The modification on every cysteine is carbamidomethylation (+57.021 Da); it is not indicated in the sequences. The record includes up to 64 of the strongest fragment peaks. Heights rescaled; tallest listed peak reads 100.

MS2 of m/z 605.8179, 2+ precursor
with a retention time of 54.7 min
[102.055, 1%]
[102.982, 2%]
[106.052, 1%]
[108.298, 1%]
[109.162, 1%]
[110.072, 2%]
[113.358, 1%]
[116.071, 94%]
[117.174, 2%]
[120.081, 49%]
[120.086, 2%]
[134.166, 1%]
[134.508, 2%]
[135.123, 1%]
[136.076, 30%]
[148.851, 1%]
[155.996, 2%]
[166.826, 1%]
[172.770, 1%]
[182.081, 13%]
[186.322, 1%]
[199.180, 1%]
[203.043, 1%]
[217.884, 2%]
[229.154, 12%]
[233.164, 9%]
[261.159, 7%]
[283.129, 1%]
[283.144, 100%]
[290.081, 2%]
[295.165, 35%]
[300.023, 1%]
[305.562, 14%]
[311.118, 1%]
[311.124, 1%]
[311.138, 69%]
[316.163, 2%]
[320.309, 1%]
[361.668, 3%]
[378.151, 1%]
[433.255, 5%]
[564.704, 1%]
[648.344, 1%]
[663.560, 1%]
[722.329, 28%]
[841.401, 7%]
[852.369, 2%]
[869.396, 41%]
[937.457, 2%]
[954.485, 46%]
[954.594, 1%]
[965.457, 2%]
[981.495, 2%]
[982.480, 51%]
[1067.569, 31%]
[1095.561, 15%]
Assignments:
- y1 +P, 116.071
- y2 +I, 229.154
- b3 +RYI, 433.255
- b5 +CE, 722.329
- b5++, 361.668
- b6 +F, 869.396
- b7 +I, 982.480
- b8 +I, 1095.561
- b6-NH3, 852.369
- b7-NH3, 965.457
- a6, 841.401
- a7, 954.485
- a8, 1067.569
- internal FI-CO, 233.164
- internal FI, 261.159
- internal CE, 290.081
- immonium E, 102.055
- immonium F, 120.081
- immonium Y, 136.076
Assignment: RYICEFIIP - high
Mods: only the fixed ones; Elemental formula: C57H87N13O14S; Calculated monoisotopic mass: 1209.6216 Da; Precursor error: -0.3 ppm; Intensity explained: 61%; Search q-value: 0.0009; Organism: Mus musculus; Neutral mass: 1209.621 Da; Order not fixed by the main ion series: R1-I3, C4-E5

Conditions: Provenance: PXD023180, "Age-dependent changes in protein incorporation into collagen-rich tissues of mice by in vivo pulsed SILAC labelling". Material from Mus musculus was analysed. Sample conditions: treatment: pulsed SILAC heavy lysine diet. Protein digestion was performed with trypsin. Fragmentation method: HCD.